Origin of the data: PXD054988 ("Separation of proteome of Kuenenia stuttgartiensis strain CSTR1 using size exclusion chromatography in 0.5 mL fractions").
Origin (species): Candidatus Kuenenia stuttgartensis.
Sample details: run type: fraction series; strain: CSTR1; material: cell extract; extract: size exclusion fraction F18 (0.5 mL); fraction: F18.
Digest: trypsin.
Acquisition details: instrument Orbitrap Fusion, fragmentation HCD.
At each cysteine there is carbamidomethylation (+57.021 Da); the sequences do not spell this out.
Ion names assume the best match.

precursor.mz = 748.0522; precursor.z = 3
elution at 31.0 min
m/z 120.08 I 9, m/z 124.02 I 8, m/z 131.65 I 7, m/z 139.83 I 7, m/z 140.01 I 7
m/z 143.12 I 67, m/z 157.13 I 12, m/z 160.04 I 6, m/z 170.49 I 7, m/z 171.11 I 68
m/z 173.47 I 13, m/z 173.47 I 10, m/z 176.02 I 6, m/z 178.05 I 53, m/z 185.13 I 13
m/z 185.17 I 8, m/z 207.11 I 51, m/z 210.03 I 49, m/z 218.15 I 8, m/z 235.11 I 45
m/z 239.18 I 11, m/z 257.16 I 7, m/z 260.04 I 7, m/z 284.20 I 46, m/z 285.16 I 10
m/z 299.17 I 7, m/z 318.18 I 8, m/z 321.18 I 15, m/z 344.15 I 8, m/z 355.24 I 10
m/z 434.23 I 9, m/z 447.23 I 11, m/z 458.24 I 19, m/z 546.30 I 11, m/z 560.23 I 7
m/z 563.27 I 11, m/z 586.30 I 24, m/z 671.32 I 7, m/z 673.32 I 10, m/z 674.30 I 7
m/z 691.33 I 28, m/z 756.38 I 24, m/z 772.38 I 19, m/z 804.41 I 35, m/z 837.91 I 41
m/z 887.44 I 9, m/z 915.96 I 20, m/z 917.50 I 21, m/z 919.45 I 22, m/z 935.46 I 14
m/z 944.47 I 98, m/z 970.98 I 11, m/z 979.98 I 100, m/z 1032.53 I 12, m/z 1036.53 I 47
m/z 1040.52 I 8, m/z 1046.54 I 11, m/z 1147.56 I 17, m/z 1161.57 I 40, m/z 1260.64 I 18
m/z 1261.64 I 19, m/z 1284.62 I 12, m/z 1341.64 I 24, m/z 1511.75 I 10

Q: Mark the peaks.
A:
- y19++, 979.98
- y18++, 944.47
- b2, 171.11
- a2, 143.12
- y20++, 1036.53
- b3, 284.20
- y15++, 837.91
- y6, 586.30
- y14++, 756.38
- y12, 1341.64
- y8, 919.45
- y17++, 915.96
- y4, 458.24
- y7, 772.38
- y10, 1147.56
- y3, 321.18
- y18-H2O++, 935.46
- internal IA, 185.13
- y11, 1284.62
- internal IA-CO, 157.13
- y9, 1032.53
- y19-H2O++, 970.98
- internal AGGV, 285.16
- b4, 355.24
- y14, 1511.75
- Imm-F, 120.08
- y16++, 887.44
- internal IAGG, 299.17
- y12++, 671.32

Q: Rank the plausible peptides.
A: AVIAGGVYGLGHDIFWGAHSSK
ID confidence: confident

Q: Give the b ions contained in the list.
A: b2, b3 and b4.